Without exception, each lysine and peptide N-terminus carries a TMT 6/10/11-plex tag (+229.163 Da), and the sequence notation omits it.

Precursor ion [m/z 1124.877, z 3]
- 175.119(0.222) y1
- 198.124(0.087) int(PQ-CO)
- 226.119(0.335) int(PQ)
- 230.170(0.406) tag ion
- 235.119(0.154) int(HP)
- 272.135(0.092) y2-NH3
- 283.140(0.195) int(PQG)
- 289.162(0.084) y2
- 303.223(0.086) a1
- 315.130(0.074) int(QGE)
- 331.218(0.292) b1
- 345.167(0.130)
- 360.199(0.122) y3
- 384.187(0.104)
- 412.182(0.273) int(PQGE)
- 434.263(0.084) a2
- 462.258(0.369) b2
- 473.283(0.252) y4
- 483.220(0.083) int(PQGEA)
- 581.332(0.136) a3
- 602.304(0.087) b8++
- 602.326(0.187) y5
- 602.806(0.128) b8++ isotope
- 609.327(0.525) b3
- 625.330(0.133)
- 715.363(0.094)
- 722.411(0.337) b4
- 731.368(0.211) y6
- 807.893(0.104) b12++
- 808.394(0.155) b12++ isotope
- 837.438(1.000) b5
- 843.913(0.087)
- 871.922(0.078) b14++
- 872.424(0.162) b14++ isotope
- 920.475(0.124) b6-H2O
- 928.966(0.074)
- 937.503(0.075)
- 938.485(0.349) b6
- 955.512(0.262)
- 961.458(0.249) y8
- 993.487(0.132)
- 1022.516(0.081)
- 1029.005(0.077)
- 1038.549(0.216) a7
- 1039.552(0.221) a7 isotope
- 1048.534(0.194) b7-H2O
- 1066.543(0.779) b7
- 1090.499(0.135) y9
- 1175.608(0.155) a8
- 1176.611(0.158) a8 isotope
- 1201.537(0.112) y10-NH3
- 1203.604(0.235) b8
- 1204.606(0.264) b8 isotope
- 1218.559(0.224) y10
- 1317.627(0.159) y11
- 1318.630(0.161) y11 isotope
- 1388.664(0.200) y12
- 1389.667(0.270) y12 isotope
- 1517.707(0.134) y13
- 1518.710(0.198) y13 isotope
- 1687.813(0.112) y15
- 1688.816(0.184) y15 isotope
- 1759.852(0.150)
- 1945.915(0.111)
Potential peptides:
1. TMFLDTQHPQGEAGLEAVQETEEELANR, confident
PTMs: only the fixed ones | Calculated monoisotopic mass: 3371.6143 Da | Share of listed intensity explained: 88% | Bonds covered: 23 of 27 | Source protein: Titin (sls, Q9I7U4) | Protein positions: 2850-2877 | Measured neutral mass: 3371.609 Da | Stretches of unproven order: P9-E12, T21-E22

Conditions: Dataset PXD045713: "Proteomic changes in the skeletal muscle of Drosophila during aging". In terms of species, the sample is from Drosophila melanogaster. Sample conditions: run type: fraction series; strain: w1118; material: thorax (skeletal muscle), male; mixed conditions: age 1 week and 8 weeks; fraction: 13. Digest: trypsin. Run on Orbitrap Fusion, fragmented with HCD.